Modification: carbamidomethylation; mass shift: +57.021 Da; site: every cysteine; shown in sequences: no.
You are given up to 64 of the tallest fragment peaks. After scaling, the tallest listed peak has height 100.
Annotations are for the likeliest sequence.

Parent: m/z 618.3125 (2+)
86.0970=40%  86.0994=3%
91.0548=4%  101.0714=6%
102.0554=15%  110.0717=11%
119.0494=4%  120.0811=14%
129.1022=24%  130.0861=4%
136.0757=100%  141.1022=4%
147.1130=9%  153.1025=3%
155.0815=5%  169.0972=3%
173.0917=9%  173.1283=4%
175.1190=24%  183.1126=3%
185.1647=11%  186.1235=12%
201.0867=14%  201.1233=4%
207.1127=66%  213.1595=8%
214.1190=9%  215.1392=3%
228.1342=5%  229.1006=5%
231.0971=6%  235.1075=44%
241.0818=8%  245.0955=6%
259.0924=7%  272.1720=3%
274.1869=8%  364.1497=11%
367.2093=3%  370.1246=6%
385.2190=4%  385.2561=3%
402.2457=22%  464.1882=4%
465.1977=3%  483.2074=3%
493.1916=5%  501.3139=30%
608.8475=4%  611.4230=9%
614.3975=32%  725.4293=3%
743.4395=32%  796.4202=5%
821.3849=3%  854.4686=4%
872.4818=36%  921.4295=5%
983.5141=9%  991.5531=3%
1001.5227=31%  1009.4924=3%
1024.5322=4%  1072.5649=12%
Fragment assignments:
| m/z | ion |
|---|---|
| 136.0757 | immonium Y |
| 207.1127 | a2 |
| 235.1075 | b2 |
| 86.0970 | immonium L/I |
| 872.4818 | y7 |
| 614.3975 | y5 |
| 743.4395 | y6 |
| 1001.5227 | y8 |
| 501.3139 | y4 |
| 175.1190 | y1 |
| 402.2457 | y3 |
| 102.0554 | immonium E |
| 201.0867 | int(AE) |
| 1072.5649 | y9 |
| 364.1497 | b3 |
| 185.1647 | int(LV-CO) |
| 173.0917 | int(AE-CO) |
| 983.5141 | y8-H2O |
| 241.0818 | int(EE-H2O) |
| 274.1869 | y2 |
| 213.1595 | int(LV) |
| 259.0924 | int(EE) |
| 101.0714 | immonium Q |
| 231.0971 | int(EE-CO) |
| 493.1916 | b4 |
| 228.1342 | int(VQ) |
| 385.2190 | y3-NH3 |
| 854.4686 | y7-H2O |
| 725.4293 | y6-H2O |
| 465.1977 | a4 |
Best hit: YAEEELVQVR - 90%
PTMs: none

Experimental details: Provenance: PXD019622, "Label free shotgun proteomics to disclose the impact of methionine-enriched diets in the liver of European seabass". The sample analysed here came from Dicentrarchus labrax. The sample: material: liver; time: 85 days of feeding. The peptides result from digestion with trypsin. The instrument in this experiment was Q Exactive.